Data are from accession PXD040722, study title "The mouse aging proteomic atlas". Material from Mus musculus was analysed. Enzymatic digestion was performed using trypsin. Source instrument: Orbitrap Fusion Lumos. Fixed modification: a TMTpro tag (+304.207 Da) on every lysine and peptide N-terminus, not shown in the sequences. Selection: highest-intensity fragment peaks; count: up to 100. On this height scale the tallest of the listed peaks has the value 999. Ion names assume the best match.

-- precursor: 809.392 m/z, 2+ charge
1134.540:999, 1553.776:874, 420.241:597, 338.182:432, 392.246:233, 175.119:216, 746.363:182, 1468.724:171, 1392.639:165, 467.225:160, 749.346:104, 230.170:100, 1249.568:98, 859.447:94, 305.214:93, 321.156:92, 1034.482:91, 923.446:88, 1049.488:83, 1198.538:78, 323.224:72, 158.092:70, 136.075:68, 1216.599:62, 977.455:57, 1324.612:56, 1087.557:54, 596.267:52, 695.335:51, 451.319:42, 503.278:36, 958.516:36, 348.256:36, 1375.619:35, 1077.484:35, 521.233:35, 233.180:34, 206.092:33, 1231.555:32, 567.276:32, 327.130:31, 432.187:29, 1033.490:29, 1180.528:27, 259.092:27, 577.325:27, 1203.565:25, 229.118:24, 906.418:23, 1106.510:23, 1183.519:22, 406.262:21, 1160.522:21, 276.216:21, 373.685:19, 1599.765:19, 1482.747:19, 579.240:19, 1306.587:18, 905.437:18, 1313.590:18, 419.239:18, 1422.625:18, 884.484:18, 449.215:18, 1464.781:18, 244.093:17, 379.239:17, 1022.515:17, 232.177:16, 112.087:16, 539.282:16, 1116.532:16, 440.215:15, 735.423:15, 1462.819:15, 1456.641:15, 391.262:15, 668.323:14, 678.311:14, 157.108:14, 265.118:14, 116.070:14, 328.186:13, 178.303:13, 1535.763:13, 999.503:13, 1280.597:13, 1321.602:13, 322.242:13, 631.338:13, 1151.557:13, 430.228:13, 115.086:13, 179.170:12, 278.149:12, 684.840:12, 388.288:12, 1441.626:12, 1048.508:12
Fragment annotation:
- 1134.540: b7-NH3
- 420.241: b1
- 338.182: y2
- 392.246: a1
- 175.119: y1
- 746.363: b4-CH4SO
- 467.225: y3
- 859.447: b5-CH4SO
- 305.214: cleaved tag
- 321.156: y2-NH3
- 1034.482: y8-NH3
- 923.446: b5
- 1198.538: y9
- 158.092: y1-NH3
- 136.075: Y immonium
- 1216.599: b8-CH4SO
- 1087.557: b7-CH4SO
- 596.267: y4
- 695.335: b3
- 503.278: b2-CH4SO
- 958.516: b6-CH4SO
- 567.276: b2
- 1033.490: y8-H2O
- 1180.528: y9-H2O
- 259.092: internal EE
- 229.118: internal DL
- 906.418: b5-NH3
- 579.240: y4-NH3
- 905.437: b5-H2O
- 449.215: y3-H2O
- 244.093: internal QD
- 1022.515: b6
- 112.087: R-NH3 immonium
- 539.282: a2
- 678.311: b3-NH3
- 157.108: y1-H2O
- 328.186: internal DLV
- 1280.597: b8
- 631.338: b3-CH4SO
- 1151.557: b7
Possible peptides:
1) N[Deamidated]M[Oxidation]QDLVEEYR | confident, 99%
Theoretical neutral mass: 1616.7677 Da
Bond coverage: 8 of 9
Protein match: Keratin, type II cytoskeletal 1 (Krt1, P04104)
Position in protein: 266-275
Species: Mus musculus
Order not fixed by the main ion series: D4-L5